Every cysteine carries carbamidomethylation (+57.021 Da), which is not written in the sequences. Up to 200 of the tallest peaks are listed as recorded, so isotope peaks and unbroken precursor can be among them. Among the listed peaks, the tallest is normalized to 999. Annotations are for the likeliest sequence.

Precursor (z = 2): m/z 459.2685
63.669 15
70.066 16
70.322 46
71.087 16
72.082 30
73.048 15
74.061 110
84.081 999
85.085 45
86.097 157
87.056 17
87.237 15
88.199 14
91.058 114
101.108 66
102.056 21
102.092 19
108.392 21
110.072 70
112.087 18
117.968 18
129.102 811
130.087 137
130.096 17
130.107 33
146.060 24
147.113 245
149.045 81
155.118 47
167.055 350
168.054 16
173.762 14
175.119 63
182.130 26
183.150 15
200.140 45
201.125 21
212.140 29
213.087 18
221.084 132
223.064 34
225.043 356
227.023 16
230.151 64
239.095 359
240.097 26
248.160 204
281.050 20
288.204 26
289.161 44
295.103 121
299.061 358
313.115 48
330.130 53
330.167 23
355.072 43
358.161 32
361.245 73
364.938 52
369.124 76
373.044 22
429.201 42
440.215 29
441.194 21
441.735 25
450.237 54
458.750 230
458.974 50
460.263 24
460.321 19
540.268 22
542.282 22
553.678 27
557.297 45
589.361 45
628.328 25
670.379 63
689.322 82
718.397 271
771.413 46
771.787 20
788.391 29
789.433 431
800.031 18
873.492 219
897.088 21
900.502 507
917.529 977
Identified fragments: 147.113 y1, 248.160 y2, 361.245 y3, 589.361 y5, 718.397 y6, 789.433 y7, 200.140 b2, 557.297 b5, 670.379 b6, 771.413 b7, 129.102 y1-H2O, 130.087 y1-NH3, 230.151 y2-H2O, 182.130 b2-H2O, 440.215 b4-H2O, 441.194 b4-NH3, 540.268 b5-NH3, 101.108 a1, 917.529 parent, 330.130 int. AEE, 358.161 int. EEV, 429.201 int. AEEV, 72.082 V immonium, 74.061 T immonium, 84.081 K-NH3 immonium, 86.097 L/I immonium, 102.056 E immonium, 85.085 K-NH3 immonium isotope, 130.107 y1-H2O isotope
Peptide: KAEEVLTK [secure]
Chemical formula: C40H72N10O14; Monoisotopic mass: 916.5229 Da; Matched intensity: 55%; Bonds covered: 6 of 7; Source protein: Spermidine-binding periplasmic protein SpuE (spuE, Q9I6J0); Residues: 204-211; Organism: Pseudomonas aeruginosa; Residues the ladder does not order: E4-V5

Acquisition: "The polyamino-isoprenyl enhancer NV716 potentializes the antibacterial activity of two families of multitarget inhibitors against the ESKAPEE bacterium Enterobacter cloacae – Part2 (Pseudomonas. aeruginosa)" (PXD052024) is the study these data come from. Taxon: Pseudomonas aeruginosa BWHPSA046. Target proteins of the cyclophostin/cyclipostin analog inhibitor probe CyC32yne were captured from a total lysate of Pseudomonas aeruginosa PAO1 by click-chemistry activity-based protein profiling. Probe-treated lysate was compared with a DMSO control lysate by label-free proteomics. The protein sample was treated with trypsin for digestion. Run on Q Exactive Plus. Charge deconvolution was applied to those fragments whose charge was readable.